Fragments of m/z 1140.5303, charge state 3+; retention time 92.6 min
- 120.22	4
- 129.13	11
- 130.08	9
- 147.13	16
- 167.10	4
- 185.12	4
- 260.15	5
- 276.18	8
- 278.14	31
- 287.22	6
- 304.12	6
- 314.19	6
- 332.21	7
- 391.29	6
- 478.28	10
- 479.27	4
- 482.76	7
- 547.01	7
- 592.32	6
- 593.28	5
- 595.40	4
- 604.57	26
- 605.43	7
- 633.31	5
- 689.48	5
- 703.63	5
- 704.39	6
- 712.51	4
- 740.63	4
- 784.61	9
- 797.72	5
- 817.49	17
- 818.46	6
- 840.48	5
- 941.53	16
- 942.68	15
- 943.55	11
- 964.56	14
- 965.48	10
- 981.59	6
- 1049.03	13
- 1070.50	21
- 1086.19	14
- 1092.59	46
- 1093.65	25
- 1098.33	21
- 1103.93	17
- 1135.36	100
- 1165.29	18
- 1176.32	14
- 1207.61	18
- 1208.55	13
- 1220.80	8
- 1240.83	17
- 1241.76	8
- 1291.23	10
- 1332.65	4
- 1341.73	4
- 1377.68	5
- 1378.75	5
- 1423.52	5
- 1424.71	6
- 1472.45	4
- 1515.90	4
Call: not identified
Precursor neutral mass: 3418.569 Da

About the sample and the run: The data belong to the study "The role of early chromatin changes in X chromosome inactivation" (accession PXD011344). The biological source of the sample is Mus musculus. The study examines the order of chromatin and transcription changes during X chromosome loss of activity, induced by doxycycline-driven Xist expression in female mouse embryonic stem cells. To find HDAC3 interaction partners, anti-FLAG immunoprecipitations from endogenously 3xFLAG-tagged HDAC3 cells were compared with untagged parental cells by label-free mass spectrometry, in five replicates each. Conditions of this sample: strain: TX1072 female embryonic stem cell line or derived clone; material: embryonic stem cell nuclear extract; extract: anti-FLAG immunoprecipitation, on-bead digest. Protease used: trypsin. Fragmentation by HCD; spectra measured on Orbitrap Fusion. Fragment m/z values are accurate only to about 0.5.